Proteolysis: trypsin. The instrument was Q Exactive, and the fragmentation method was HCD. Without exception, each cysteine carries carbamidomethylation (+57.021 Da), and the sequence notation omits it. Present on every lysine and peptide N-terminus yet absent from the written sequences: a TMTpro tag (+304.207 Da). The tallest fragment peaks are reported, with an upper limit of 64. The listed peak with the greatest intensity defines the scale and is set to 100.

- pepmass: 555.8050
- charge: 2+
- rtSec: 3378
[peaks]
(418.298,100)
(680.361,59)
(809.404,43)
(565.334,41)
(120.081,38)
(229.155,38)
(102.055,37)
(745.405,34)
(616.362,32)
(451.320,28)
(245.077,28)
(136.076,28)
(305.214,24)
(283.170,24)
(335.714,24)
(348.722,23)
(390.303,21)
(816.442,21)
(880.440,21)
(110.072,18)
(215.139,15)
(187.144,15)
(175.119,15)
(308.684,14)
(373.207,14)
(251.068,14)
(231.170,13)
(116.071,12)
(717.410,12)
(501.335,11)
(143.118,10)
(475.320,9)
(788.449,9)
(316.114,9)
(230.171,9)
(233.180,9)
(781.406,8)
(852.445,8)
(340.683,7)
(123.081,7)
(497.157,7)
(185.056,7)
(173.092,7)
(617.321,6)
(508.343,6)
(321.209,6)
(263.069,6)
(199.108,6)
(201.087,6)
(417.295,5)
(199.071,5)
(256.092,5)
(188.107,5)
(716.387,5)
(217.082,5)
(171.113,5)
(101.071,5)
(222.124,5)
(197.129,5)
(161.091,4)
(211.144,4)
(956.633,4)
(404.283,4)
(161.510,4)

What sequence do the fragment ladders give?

Charge 2+ and m/z 555.8050 put the neutral mass of the precursor at 1109.595 Da.

Reading from the N-terminal end, the b series starts at a proton (1.007):
b1 418.298: +417.291 = L/I with the terminal +304.21
b2 565.334: +147.036 = M(+15.99)
b3 680.361: +115.027 = D
b4 809.404: +129.043 = E
b5 880.440: +71.036 = A
(MH+ - H2O) less the final b ion: 212.15 = a gap, perhaps L/I + V

Together the steps give LM(ox)DEA[212.15 Da], with each open stretch written as its mass. Each L may be isoleucine.

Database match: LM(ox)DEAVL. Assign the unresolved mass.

VL weighs 212.152, for the gap of 212.15.
Whole peptide: calculated 1109.596 Da, measured 1109.595.

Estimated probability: 95%
Assignments:
y2+	231.170
b1+	418.298
b2+	565.334
b3+	680.361
b4+	809.404
b5+	880.440
b2-CH4SO+	501.335
b3-CH4SO+	616.362
b4-CH4SO+	745.405
b5-CH4SO+	816.442
a1+	390.303
a4+	781.406
a5+	852.445
internal DEA	316.114
Imm-E	102.055
whole tag	305.214